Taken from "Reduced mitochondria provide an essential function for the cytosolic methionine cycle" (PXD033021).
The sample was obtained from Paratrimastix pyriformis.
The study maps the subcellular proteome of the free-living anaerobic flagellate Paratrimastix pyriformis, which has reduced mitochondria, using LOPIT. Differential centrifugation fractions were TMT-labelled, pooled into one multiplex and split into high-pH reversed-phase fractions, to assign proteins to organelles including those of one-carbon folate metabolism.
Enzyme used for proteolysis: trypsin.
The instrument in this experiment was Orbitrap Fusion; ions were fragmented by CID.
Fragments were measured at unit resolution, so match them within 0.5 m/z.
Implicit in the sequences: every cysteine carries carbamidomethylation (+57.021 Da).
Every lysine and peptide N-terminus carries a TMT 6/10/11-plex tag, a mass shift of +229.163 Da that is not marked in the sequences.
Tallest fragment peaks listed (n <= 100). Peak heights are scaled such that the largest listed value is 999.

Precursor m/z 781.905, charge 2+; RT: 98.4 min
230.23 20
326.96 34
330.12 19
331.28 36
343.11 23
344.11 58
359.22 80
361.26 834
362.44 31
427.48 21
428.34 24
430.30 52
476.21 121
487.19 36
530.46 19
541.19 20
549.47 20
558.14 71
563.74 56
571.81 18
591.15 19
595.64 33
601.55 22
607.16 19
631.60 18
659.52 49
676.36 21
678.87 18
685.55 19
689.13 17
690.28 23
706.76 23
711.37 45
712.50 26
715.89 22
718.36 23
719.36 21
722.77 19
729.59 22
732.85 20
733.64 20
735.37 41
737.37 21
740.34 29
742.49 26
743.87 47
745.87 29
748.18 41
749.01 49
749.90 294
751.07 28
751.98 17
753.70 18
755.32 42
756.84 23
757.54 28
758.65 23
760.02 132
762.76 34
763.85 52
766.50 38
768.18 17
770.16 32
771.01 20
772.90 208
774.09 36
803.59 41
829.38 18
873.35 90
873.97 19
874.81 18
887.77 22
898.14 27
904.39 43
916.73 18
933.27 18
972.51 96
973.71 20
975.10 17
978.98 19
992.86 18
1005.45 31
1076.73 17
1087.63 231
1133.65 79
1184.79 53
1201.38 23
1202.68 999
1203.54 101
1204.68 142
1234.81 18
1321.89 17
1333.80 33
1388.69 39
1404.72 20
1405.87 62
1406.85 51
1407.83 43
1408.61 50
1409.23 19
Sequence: EAGATTLVDDWR
Match probability: 0.99
Modified residues: only the fixed ones; Formula: C65[13C]4H108N17[15N]O23; Calculated monoisotopic mass: 1561.7939 Da; Intensity explained: 58%; Backbone bonds with an ion: 11 of 11; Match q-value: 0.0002; From protein: HAD family phosphatase (PAPYR_5149, A0ABQ8UIN1); Taxon: Paratrimastix pyriformis; Observed mass: 1561.795 Da
Fragment ions:
b10 1202.68
y2 361.26
b9 1087.63
precursor-H2O 2+ 772.90
y11 1204.68
y3 476.21
b10 iso1 1203.54
b8 972.51
b7 873.35
b1 359.22
y10 1133.65
y2-NH3 344.11
b2 430.30
b5 659.52
y7 904.39
y6 803.59
b11 1388.69
a1 331.28
b3 487.19
y2 iso1 362.44
y8 1005.45
b6-H2O 742.49
y5 690.28
b8 iso1 973.71